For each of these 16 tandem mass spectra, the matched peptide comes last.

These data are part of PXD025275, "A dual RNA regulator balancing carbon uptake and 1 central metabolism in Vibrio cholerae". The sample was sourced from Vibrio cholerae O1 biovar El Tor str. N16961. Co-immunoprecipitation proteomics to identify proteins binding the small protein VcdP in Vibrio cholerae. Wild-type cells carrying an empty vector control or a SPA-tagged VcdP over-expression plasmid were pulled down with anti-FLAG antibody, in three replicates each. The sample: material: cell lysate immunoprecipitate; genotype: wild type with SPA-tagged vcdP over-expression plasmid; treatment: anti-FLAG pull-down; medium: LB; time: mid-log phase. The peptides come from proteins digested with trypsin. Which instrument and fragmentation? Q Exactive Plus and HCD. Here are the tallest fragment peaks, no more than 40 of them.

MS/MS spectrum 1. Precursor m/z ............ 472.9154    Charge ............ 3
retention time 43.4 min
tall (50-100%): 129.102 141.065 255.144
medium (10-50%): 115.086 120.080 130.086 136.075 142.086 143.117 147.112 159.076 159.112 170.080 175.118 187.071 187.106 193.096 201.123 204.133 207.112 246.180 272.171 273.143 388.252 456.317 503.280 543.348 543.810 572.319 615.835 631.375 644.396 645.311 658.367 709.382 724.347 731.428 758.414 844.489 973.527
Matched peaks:
mz,ion
147.112,y1 +K
204.133,y2 +G
388.252,y4 +LA
503.280,y5 +D
631.375,y6 +K
844.489,y8 +NV
973.527,y9 +E
543.810,y10++ +I
572.319,y11++ +G
615.835,y12++ +S
187.071,b2 +AD
129.102,y1-H2O
130.086,y1-NH3
187.106,y2-NH3
159.076,a2
Potential peptides:
* ADSGIENVKDLAGK, probability 99%

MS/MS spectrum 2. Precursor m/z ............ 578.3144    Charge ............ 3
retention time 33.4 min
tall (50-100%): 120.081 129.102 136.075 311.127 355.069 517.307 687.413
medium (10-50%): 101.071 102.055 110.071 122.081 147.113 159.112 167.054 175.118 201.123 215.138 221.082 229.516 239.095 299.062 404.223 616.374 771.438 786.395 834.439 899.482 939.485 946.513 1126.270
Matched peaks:
mz,ion
175.118,y1 +R
404.223,y3 +QT
517.307,y4 +L
616.374,y5 +V
687.413,y6 +A
834.439,y7 +M[Oxidation]
786.395,b7
899.482,b8 +I
101.071,Q immonium
102.055,E immonium
Potential peptides:
* KLSVEDNIM[Oxidation]AVLQTR, probability 99%

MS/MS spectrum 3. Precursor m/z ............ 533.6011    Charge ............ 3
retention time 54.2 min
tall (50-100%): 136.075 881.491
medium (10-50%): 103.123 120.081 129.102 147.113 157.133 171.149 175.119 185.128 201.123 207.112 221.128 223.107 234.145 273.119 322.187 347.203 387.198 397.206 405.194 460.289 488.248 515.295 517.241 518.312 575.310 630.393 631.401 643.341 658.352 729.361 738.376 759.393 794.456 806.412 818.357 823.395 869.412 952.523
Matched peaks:
mz,ion
175.119,y1 +R
347.203,y3 +AT
460.289,y4 +L
575.310,y5 +D
823.395,y7 +TM[Oxidation]
273.119,b3 +TGN
658.352,y6-CH4SO
759.393,y7-CH4SO
136.075,Y immonium
Potential peptides:
* TGNLQVYTM[Oxidation]DLATR, probability 90%

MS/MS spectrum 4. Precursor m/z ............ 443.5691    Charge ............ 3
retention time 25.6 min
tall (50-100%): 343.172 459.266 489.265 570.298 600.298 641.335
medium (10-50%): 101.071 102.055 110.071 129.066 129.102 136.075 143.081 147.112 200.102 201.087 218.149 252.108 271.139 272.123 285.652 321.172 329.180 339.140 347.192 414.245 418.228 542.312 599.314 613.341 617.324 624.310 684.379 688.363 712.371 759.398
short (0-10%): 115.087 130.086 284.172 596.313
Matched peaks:
mz,ion
147.112,y1 +K
218.149,y2 +A
347.192,y3 +E
418.228,y4 +A
489.265,y5 +A
617.324,y6 +Q
688.363,y7 +A
759.398,y8 +A
343.172,b3 +RGE
570.298,b5 +VQ
285.652,b5++
641.335,b6 +A
321.172,b6++
712.371,b7 +A
129.102,y1-H2O
130.086,y1-NH3
329.180,y3-H2O
599.314,y6-H2O
600.298,y6-NH3
624.310,b6-NH3
613.341,a6
684.379,a7
115.087,internal AA-CO
143.081,internal AA
200.102,internal QA
201.087,internal AE
271.139,internal QAA
272.123,internal AAE
101.071,Q immonium
102.055,E immonium
Potential peptides:
* RGEVQAAQAAEAK, probability 99%

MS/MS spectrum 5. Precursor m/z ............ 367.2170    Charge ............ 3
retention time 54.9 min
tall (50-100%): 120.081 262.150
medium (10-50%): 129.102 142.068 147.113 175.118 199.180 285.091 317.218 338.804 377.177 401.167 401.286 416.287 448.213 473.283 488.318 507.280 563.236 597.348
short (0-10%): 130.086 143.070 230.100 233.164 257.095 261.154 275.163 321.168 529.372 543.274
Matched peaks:
mz,ion
147.113,y1 +K
317.218,y3 +GI
416.287,y4 +V
529.372,y5 +I
401.167,b4
130.086,y1-NH3
129.102,a2
Potential peptides:
* VGDEVAIVGIK, probability 99%

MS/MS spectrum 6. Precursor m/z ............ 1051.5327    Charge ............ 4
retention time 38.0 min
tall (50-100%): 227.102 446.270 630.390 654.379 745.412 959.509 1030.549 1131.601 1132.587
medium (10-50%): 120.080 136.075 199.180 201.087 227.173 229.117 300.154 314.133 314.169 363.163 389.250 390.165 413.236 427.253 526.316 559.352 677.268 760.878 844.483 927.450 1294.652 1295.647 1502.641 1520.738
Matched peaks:
mz,ion
389.250,y3 +TLR
446.270,y4 +G
559.352,y5 +I
630.390,y6 +A
745.412,y7 +D
844.483,y8 +V
959.509,y9 +D
1030.549,y10 +A
1131.601,y11 +T
1294.652,y12 +Y
1520.738,y14 +PE
760.878,y14++
227.173,b2 +IL
427.253,b4 +AE
526.316,b5 +V
654.379,b6 +Q
199.180,a2
201.087,internal AE
227.102,internal PE
229.117,internal EV
300.154,internal AEV
314.133,internal SPE
314.169,internal LAE
363.163,internal SFQ
390.165,internal PEY
413.236,internal LAEV
120.080,F immonium
136.075,Y immonium
1295.647,y12 13C
Potential peptides:
* ILAEVQPDEVYNLGAQSHVAVSFQSPEYTADVDAIGTLR, probability 90%

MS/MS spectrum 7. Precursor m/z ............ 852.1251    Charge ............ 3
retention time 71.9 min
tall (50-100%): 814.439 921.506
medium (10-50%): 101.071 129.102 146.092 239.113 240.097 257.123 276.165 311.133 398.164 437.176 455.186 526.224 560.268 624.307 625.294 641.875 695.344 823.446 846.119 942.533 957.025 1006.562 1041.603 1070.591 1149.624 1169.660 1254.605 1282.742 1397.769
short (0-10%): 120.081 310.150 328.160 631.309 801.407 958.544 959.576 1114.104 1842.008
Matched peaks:
mz,ion
276.165,y2 +TR
814.439,y7
942.533,y8 +K
1041.603,y9 +V
1169.660,y10 +Q
1282.742,y11 +I
641.875,y11++
1397.769,y12 +D
823.446,y14++ +TF
1842.008,y16 +PV
921.506,y16++
957.025,y17++ +A
1006.562,y18++ +V
1070.591,y20++ +GA
1114.104,y21++ +S
1149.624,y22++ +A
257.123,b2 +QQ
328.160,b3 +A
239.113,b2-H2O
240.097,b2-NH3
310.150,b3-H2O
311.133,b3-NH3
398.164,b4-NH3
455.186,b5-NH3
526.224,b6-NH3
624.307,b7-H2O
625.294,b7-NH3
695.344,b8-H2O
1254.605,b13-H2O
101.071,a1
846.119,precursor-H2O+++
560.268,internal PVTFD
120.081,F immonium
Potential peptides:
* QQASGAVAPVTFDIQVKPQALETR, probability 99%

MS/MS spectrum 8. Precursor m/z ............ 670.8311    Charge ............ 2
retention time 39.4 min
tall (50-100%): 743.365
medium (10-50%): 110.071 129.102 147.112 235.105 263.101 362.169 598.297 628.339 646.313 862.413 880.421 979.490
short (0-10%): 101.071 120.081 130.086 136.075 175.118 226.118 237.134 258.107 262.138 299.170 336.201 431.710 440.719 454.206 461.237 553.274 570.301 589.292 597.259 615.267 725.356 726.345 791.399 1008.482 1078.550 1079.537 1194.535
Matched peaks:
mz,ion
147.112,y1 +K
262.138,y2 +D
589.292,y6
646.313,y7 +G
743.365,y8 +P
979.490,y10 +VH
1078.550,y11 +V
263.101,b2 +DF
362.169,b3 +V
461.237,b4 +V
598.297,b5 +H
880.421,b9
440.719,b9++
1008.482,b10 +Q
1079.537,b11 +A
1194.535,b12 +D
129.102,y1-H2O
130.086,y1-NH3
725.356,y8-H2O
726.345,y8-NH3
862.413,b9-H2O
431.710,b9-H2O++
235.105,a2
570.301,a5
226.118,internal PGA
237.134,internal VH
336.201,internal VVH
101.071,Q immonium
110.071,H immonium
120.081,F immonium
Potential peptides:
* DFVVHPGAGQADK, probability 99%

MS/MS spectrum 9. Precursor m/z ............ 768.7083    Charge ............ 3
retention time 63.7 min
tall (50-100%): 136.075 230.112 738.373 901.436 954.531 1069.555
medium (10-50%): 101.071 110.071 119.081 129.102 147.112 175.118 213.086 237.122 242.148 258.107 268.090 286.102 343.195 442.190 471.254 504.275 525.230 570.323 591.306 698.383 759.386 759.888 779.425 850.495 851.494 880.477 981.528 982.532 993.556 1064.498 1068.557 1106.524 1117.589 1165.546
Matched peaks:
mz,ion
175.118,y1 +R
504.275,y4 +SIE
591.306,y5 +S
738.373,y6 +F
901.436,y7 +Y
1064.498,y8 +Y
1165.546,y9 +T
230.112,b2 +TQ
343.195,b3 +I
471.254,b4 +Q
570.323,b5 +V
698.383,b6 +Q
213.086,b2-NH3
242.148,internal QI
442.190,internal QPDT
101.071,Q immonium
136.075,Y immonium
Potential peptides:
* TQIQVQPDTQTYYFSSIER, probability 99%

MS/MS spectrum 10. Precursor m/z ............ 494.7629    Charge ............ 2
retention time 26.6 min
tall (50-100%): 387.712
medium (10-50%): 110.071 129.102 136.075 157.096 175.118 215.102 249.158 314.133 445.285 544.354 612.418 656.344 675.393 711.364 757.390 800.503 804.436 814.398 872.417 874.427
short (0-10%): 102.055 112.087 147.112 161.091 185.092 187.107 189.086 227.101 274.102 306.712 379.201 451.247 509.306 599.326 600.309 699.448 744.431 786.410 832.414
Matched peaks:
mz,ion
175.118,y1 +R
445.285,y4 +AAK
544.354,y5 +V
675.393,y6 +M
804.436,y7 +E
451.247,y8++ +P
185.092,b2 +SP
314.133,b3 +E
157.096,a2
102.055,E immonium
112.087,R-NH3 immonium
Potential peptides:
* SPEMVAAKR, probability 99%

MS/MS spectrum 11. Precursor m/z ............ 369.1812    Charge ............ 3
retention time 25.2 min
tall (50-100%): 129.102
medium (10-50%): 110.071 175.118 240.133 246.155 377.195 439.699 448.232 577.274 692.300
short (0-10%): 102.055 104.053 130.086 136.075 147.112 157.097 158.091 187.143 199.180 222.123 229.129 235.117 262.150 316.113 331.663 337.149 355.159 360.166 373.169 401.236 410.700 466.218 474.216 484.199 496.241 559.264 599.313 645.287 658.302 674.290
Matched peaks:
mz,ion
175.118,y1 +R
246.155,y2 +A
377.195,y3 +M
448.232,y4 +A
577.274,y5 +E
692.300,y6 +D
410.700,y7++ +K
157.097,b2 +GV
658.302,b6
158.091,y1-NH3
229.129,y2-NH3
360.166,y3-NH3
559.264,y5-H2O
674.290,y6-H2O
129.102,a2
316.113,internal DEA
355.159,internal EKD-H2O
373.169,internal EKD
102.055,E immonium
104.053,M immonium
Potential peptides:
* GVEKDEAMAR, probability 99%

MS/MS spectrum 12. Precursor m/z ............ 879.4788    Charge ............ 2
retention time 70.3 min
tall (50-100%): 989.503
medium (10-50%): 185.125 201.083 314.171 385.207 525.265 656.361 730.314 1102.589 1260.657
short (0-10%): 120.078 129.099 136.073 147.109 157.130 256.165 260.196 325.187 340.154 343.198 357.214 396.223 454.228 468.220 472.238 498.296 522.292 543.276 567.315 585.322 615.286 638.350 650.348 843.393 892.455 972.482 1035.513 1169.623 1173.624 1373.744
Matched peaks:
mz,ion
260.196,y2 +LK
522.292,y4 +FD
650.348,y5 +Q
892.455,y7 +NQ
989.503,y8 +P
1102.589,y9 +I
1173.624,y10 +A
1260.657,y11 +S
1373.744,y12 +L
185.125,b2 +AI
256.165,b3 +A
385.207,b4 +E
498.296,b5 +L
585.322,b6 +S
656.361,b7 +A
357.214,y3-H2O
972.482,y8-NH3
567.315,b6-H2O
638.350,b7-H2O
314.171,internal IAE
325.187,internal IPN
396.223,internal AIPN
468.220,internal PNQQ
615.286,internal PNQQF
730.314,internal PNQQFD
120.078,F immonium
Potential peptides:
* AIAELSAIPNQQFDLK, probability 99%

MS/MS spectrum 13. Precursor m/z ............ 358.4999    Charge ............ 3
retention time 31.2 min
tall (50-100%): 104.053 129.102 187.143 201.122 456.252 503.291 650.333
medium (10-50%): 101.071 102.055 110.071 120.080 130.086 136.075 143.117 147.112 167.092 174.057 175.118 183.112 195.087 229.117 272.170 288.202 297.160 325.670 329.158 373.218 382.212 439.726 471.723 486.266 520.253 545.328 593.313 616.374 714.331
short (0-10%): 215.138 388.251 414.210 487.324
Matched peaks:
mz,ion
175.118,y1 +R
272.170,y2 +P
373.218,y3 +T
520.253,y4 +M[Oxidation]
329.158,y5++ +H
714.331,y6 +G
414.210,y7++ +I
471.723,y8++ +D
456.252,y4-CH4SO
593.313,y5-CH4SO
297.160,y5-CH4SO++
650.333,y6-CH4SO
382.212,y7-CH4SO++
439.726,y8-CH4SO++
104.053,M immonium
110.071,H immonium
Potential peptides:
* MDIGHM[Oxidation]TPR, probability 99%

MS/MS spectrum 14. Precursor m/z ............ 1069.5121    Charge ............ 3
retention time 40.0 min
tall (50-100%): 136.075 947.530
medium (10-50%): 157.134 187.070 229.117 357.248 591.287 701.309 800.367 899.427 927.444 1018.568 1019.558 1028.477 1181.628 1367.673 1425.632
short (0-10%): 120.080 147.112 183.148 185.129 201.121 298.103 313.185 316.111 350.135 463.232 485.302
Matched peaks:
mz,ion
147.112,y1 +K
357.248,y3 +PI
485.302,y4 +Q
947.530,y8
1018.568,y9 +A
1181.628,y10 +Y
1367.673,y12 +GE
185.129,b2 +AL
313.185,b3 +Q
701.309,b7
800.367,b8 +V
899.427,b9 +V
1028.477,b10 +E
1425.632,b13 +YAY
157.134,a2
187.070,internal GE
201.121,internal VE-CO
229.117,internal VE
298.103,internal EGE-H2O
316.111,internal EGE
350.135,internal GEY
463.232,internal APFF
591.287,internal PFFAQ
120.080,F immonium
136.075,Y immonium
Potential peptides:
* ALQGESDVVEYAYVEGEGEYAPFFAQPIK, probability 90%

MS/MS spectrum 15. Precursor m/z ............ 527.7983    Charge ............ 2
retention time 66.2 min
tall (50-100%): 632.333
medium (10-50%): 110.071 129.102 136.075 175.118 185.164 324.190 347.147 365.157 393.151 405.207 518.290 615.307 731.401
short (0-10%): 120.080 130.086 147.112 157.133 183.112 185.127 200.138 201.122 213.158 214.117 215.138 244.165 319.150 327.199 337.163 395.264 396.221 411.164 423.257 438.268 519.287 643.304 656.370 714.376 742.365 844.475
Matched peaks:
mz,ion
175.118,y1 +R
405.207,y3 +TE
518.290,y4 +I
632.333,y5 +N
731.401,y6 +V
324.190,b3 +[Gln->pyro-Glu]-QVL
423.257,b4 +V
615.307,y5-NH3
714.376,y6-NH3
183.112,a2
395.264,a4
519.287,precursor-NH3++
185.164,internal VL-CO
213.158,internal VL
214.117,internal VN
215.138,internal IT
327.199,internal LVN
Potential peptides:
* [Gln->pyro-Glu]-QVLVNITER, probability 99%

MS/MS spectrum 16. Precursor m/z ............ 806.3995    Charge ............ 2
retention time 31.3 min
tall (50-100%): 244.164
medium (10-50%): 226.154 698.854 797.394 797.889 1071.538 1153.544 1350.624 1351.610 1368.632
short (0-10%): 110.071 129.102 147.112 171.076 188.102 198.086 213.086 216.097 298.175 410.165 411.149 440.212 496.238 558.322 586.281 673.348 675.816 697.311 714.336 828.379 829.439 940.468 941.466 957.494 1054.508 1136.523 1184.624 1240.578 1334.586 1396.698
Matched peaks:
mz,ion
147.112,y1 +K
244.164,y2 +P
558.322,y5 +KAD
673.348,y6 +D
829.439,y8 +GV
957.494,y9 +Q
1071.538,y10 +N
1184.624,y11 +I
1396.698,y13 +PD
698.854,y13++
216.097,b2 +QS
1368.632,b13
129.102,y1-H2O
226.154,y2-H2O
940.468,y9-NH3
1054.508,y10-NH3
198.086,b2-H2O
410.165,b4-H2O
411.149,b4-NH3
1350.624,b13-H2O
1351.610,b13-NH3
675.816,b13-H2O++
188.102,a2
797.394,precursor-H2O++
797.889,precursor-NH3++
213.086,internal PD
440.212,internal PDIN
Potential peptides:
* QSPDINQGVDKADPK, probability 99%